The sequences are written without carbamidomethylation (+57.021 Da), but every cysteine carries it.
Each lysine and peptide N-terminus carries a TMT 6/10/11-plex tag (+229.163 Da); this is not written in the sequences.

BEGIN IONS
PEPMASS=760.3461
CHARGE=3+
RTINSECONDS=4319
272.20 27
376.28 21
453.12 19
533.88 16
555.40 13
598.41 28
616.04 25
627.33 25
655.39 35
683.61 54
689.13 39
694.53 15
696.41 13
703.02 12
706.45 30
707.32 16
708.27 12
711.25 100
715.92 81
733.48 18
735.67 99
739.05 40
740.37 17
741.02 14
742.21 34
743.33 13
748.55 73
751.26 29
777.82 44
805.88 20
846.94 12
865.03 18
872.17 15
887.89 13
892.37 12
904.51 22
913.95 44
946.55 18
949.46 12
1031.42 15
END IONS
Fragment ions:
272.20 y2
453.12 y3
872.17 y7
616.04 y10++
555.40 b3
683.61 b4
777.82 b11++
913.95 b14++
627.33 y6-H3PO4
904.51 b6-NH3
533.88 b8-H3PO4++
598.41 b9-H3PO4++
655.39 b10-H3PO4++
865.03 b14-H3PO4++
Putative peptide: VLLQAS[+79.9663]QDENFGNTT[+79.9663]PR, probability 0.85; alternatively anything else, probability 0.15
Mods: phosphorylation on S6 and phosphorylation on T15 | Formula: C88[13C]4H150N25[15N]O37P2 | Matched intensity: 33% | Cleavages seen: 7 of 16 | Source protein: Nuclear pore complex protein Nup107 (NUP107, P57740) | Position in protein: 32-48 | Precursor neutral mass: 2278.016 Da

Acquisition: Material from Homo sapiens was analysed. Cleavage enzyme: trypsin. Acquisition details: instrument Orbitrap Fusion Lumos, fragmentation CID. Fragment tolerance: 0.5 m/z.